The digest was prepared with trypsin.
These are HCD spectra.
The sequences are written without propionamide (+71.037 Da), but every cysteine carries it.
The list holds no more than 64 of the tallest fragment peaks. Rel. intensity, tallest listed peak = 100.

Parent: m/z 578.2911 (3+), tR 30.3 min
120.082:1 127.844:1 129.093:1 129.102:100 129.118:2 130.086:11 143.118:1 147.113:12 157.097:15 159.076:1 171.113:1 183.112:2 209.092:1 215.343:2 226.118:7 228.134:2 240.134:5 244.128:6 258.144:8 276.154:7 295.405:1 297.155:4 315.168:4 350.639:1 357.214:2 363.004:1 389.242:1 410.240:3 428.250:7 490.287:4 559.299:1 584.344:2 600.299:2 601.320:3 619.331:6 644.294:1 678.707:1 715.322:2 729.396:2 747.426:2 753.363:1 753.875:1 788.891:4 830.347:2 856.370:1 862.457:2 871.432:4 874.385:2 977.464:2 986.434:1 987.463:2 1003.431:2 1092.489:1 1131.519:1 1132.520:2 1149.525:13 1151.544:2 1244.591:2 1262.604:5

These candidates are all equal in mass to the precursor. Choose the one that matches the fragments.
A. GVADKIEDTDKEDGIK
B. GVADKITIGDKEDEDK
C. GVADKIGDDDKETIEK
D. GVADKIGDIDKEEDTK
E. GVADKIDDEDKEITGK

Candidate C.

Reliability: 0.99
Peaks accounted for:
| m/z | ion |
|---|---|
| 129.102 | a2 |
| 130.086 | y1-NH3 |
| 143.118 | int VA-CO |
| 147.113 | y1 |
| 157.097 | b2 |
| 171.113 | int VA |
| 228.134 | b3 |
| 244.128 | int DK |
| 258.144 | y2-H2O |
| 276.154 | y2 |
| 315.168 | int ADK |
| 357.214 | int DKI |
| 389.242 | y3 |
| 428.250 | int ADKI |
| 490.287 | y4 |
| 584.344 | b6 |
| 601.320 | y5-H2O |
| 619.331 | y5 |
| 747.426 | y6 |
| 753.363 | y13++ |
| 788.891 | y14++ |
| 862.457 | y7 |
| 871.432 | b9 |
| 977.464 | y8 |
| 986.434 | b10 |
| 1092.489 | y9 |
| 1131.519 | y10-H2O |
| 1132.520 | y10-NH3 |
| 1149.525 | y10 |
| 1244.591 | y11-H2O |
| 1262.604 | y11 |